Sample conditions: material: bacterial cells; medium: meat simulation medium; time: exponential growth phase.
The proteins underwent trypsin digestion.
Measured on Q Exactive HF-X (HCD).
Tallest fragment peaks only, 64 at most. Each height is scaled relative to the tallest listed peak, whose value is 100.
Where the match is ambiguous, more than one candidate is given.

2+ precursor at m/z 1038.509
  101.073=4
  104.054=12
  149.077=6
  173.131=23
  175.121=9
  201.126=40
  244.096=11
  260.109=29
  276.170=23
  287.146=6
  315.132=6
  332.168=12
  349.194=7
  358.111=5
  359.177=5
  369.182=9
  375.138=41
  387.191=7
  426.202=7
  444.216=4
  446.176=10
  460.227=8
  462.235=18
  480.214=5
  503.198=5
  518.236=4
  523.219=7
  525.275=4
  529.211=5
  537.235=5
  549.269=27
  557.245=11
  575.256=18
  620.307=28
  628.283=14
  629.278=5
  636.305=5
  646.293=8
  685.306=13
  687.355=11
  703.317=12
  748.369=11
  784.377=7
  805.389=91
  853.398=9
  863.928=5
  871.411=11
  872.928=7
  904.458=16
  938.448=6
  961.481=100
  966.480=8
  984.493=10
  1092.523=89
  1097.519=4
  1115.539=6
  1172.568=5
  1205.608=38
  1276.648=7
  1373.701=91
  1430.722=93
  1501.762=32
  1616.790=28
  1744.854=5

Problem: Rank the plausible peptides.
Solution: TVMQDAGPALMGVGQASGETR, firm

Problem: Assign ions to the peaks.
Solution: 101.07 -> Imm-Q, 104.05 -> Imm-M, 173.13 -> a2, 175.12 -> y1, 201.13 -> b2, 244.10 -> QD internal, 260.11 -> MQ internal, 276.17 -> y2, 315.13 -> QDA internal, 332.17 -> b3, 359.18 -> VMQ internal, 375.14 -> MQD internal, 446.18 -> MQDA internal, 460.23 -> b4, 462.24 -> y4, 549.27 -> y5, 557.25 -> b5-H2O, 575.26 -> b5, 620.31 -> y6, 628.28 -> b6-H2O, 646.29 -> b6, 685.31 -> b7-H2O, 687.36 -> y14^2, 703.32 -> b7, 748.37 -> y7, 805.39 -> y8, 853.40 -> b9-H2O, 863.93 -> y18-H2O^2, 871.41 -> b9, 872.93 -> y18^2, 904.46 -> y9, 938.45 -> y19^2, 961.48 -> y10, 966.48 -> b10-H2O, 984.49 -> b10, 1092.52 -> y11, 1097.52 -> b11-H2O, 1115.54 -> b11, 1172.57 -> b12, 1205.61 -> y12, 1276.65 -> y13, 1373.70 -> y14, 1430.72 -> y15, 1501.76 -> y16, 1616.79 -> y17, 1744.85 -> y18